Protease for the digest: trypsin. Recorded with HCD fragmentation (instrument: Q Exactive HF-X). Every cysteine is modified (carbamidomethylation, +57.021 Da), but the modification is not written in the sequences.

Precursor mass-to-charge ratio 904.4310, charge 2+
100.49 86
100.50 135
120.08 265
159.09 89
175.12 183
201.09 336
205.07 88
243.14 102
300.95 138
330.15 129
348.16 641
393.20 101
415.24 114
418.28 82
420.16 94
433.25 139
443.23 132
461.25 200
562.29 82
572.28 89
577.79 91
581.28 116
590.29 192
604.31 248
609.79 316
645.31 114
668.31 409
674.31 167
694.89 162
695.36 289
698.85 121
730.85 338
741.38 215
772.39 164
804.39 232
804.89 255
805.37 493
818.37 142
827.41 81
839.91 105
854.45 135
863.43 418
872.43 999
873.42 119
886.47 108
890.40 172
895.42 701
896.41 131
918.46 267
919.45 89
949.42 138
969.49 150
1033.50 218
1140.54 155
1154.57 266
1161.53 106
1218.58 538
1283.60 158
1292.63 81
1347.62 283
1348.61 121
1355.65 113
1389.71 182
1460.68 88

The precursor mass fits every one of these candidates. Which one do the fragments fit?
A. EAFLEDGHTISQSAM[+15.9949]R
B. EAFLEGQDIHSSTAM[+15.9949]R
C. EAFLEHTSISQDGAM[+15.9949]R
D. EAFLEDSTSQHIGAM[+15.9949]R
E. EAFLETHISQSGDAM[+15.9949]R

Chosen: B (EAFLEGQDIHSSTAM[+15.9949]R). b and y ions that find a matching peak: 14 for A, 19 for B, 14 for C, 14 for D and 14 for E.

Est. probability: 99%
What each peak is: 120.08 -> immonium F, 175.12 -> y1, 201.09 -> b2, 243.14 -> internal LE, 330.15 -> b3-H2O, 348.16 -> b3, 393.20 -> y3, 433.25 -> a4, 443.23 -> b4-H2O, 461.25 -> b4, 572.28 -> b5-H2O, 577.79 -> y11-CH4SO++, 581.28 -> y5, 590.29 -> b5, 604.31 -> y6-CH4SO, 609.79 -> y11++, 668.31 -> y6, 674.31 -> y12++, 698.85 -> y13-CH4SO++, 730.85 -> y13++, 741.38 -> y7-CH4SO, 772.39 -> y14-CH4SO++, 804.39 -> y14++, 804.89 -> y14++ M+1, 805.37 -> y7, 839.91 -> y15++, 872.43 -> parent-CH4SO++, 890.40 -> b8, 895.42 -> parent-H2O++, 918.46 -> y8, 969.49 -> y9-CH4SO, 1033.50 -> y9, 1140.54 -> b10, 1154.57 -> y11-CH4SO, 1218.58 -> y11, 1347.62 -> y12